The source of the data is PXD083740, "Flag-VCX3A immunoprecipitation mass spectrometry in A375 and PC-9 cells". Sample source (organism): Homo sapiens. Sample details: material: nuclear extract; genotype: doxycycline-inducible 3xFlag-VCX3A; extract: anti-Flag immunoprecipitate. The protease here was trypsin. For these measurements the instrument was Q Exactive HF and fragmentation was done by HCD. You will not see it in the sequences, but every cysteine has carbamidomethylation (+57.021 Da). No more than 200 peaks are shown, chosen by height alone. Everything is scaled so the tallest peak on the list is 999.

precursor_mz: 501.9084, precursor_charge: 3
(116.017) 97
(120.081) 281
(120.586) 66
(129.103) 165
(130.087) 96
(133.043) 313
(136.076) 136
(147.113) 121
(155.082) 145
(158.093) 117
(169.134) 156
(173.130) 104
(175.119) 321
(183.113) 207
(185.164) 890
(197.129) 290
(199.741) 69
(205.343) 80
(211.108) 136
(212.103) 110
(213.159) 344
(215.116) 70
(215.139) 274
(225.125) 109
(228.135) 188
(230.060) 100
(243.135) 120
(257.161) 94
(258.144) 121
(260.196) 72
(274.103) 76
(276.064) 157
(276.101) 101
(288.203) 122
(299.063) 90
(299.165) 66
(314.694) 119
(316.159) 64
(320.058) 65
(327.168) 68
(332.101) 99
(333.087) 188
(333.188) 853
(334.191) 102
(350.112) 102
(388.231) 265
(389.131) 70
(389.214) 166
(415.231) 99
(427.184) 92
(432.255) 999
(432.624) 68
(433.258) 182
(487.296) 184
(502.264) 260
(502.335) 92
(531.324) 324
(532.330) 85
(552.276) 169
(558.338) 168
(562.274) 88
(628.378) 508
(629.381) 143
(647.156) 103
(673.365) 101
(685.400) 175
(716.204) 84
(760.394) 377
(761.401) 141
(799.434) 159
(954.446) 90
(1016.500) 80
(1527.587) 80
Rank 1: VICDGCNGPVVGTR
How sure: almost certain
Lower-ranked matches: none in contention
Modifications: only the fixed ones | Formula: C60H102N20O21S2 | Calculated monoisotopic mass: 1502.6970 Da | Intensity explained: 55% | Cleavages seen: 9 of 13 | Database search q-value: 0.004 | Protein: Sequestosome-1 (SQSTM1, Q13501) | Residues: 126-139 | Neutral mass: 1502.703 Da
Ion assignments:
mz,ion
432.255,y4+
185.164,a2+
333.188,y3+
628.378,y6+
213.159,b2+
531.324,y5+
175.119,y1+
133.043,imm. C(cam)
197.129,internal PV
333.087,internal CDG
433.258,y4+ isotope
685.400,y7+
799.434,y8+
276.064,internal CD
169.134,internal PV-CO
155.082,internal GP
629.381,y6+ isotope
258.144,internal VGT
314.694,y6++
158.093,y1-NH3+
334.191,y3+ isotope
332.101,internal GCN
415.231,y4-NH3+
257.161,y5-H2O++
532.330,y5+ isotope
1016.500,y10+
316.159,y3-NH3+